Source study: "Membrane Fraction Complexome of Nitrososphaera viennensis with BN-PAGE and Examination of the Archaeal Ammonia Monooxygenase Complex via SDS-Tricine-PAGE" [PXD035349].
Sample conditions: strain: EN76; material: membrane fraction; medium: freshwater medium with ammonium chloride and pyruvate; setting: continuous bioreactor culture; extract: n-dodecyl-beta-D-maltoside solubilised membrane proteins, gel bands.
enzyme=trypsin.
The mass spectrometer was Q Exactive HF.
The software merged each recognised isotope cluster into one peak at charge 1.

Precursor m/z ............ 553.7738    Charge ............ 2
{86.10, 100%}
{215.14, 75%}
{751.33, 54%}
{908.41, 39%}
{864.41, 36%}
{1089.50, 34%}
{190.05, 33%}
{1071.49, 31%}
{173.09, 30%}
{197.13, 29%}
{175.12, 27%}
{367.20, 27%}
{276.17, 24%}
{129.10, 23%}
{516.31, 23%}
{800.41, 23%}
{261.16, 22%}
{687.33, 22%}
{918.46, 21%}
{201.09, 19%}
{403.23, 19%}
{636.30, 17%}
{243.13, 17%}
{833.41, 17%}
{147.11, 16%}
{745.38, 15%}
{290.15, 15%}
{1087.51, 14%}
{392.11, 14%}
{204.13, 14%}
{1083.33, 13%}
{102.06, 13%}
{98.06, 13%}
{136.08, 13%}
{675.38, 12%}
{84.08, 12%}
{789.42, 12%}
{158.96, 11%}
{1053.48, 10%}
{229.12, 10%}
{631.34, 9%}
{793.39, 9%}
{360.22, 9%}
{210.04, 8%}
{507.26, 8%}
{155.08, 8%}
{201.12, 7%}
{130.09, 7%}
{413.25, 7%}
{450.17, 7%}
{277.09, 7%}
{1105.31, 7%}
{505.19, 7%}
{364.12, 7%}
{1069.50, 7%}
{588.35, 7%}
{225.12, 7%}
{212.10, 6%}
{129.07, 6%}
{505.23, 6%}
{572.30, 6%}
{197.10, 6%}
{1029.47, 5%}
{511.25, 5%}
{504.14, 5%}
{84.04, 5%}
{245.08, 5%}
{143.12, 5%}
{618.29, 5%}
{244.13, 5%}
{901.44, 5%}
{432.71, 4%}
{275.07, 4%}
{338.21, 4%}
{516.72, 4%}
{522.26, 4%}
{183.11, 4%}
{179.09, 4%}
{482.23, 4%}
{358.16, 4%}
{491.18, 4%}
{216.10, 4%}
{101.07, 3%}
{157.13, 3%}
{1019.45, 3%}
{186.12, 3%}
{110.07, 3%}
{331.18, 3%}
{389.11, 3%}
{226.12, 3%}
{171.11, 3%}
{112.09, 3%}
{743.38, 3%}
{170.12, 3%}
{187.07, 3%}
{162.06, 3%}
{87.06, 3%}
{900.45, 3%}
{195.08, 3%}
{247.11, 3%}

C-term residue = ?
That is lysine (K).

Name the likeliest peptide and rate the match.
EILDEM[Oxidation]VNK, 99%

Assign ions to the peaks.
147.11 y1 +K, 261.16 y2 +N, 360.22 y3 +V, 507.26 y4 +M[Oxidation], 636.30 y5 +E, 751.33 y6 +D, 864.41 y7 +L, 432.71 y7^2+, 243.13 b2 +EI, 129.10 y1-H2O, 130.09 y1-NH3, 244.13 y2-NH3, 572.30 y5-CH4SO, 618.29 y5-H2O, 687.33 y6-CH4SO, 800.41 y7-CH4SO, 225.12 b2-H2O, 338.21 b3-H2O, 102.06 a1, 215.14 a2, 358.16 internal LDE, 392.11 internal DEM[Oxidation], 491.18 internal DEM[Oxidation]V, 505.19 internal LDEM[Oxidation], 84.04 immonium E-H2O, 84.08 immonium K-NH3, 86.10 immonium L/I, 87.06 immonium N

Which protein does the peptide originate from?
ArnR1-like winged helix-turn-helix domain-containing protein (NVIE_027020, A0A060HKD7), residues 43 to 51.

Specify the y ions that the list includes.
y1, y2, y3, y4, y5, y6 and y7.

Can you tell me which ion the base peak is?
Peak at m/z 86.10, assigned immonium L/I: the immonium ion of leucine or isoleucine.